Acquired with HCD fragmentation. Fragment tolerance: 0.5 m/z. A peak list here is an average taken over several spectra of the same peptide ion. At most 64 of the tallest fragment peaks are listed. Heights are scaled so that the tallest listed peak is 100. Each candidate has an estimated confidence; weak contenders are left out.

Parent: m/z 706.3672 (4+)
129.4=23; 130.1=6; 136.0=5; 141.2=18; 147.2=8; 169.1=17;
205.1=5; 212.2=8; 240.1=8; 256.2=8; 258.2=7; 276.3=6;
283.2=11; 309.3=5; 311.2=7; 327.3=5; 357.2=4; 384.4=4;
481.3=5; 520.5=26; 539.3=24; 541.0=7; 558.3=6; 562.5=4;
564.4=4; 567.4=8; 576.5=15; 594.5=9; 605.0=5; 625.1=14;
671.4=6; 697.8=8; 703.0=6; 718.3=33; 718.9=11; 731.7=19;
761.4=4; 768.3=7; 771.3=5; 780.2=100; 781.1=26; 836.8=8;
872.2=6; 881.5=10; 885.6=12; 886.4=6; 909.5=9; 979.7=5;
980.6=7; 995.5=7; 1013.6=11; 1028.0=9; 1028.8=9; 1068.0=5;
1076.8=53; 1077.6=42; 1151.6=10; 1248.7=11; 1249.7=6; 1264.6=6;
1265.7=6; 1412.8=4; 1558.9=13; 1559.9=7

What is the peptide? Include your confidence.
PASASEKPPGSAALPGGVPRPPSYGFAEK 99%

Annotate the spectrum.
147.2	y1+ +K
995.5	y9+
1248.7	y11+ +PR
625.1	y11++
703.0	y13++ +GV
731.7	y14++ +G
1558.9	y15+ +P
780.2	y15++
520.5	y15+++
872.2	y17++ +AL
979.7	y20++ +GSA
1028.0	y21++ +P
1076.8	y22++ +P
718.3	y22+++
885.6	y27+++
909.5	y28+++ +A
169.1	b2+ +PA
256.2	b3+ +S
327.3	b4+ +A
671.4	b7+ +SEK
768.3	b8+ +P
541.0	b12++
1264.6	b14+ +AL
130.1	y1-NH3+
258.2	y2-H2O+
881.5	y8-NH3+
309.3	b4-H2O+
141.2	a2+
576.5	b13++ or y10++
1151.6	y10+ or b13+
136.0	imm(Y)
1249.7	y11+ isotope
1265.7	b14+ isotope
1559.9	y15+ isotope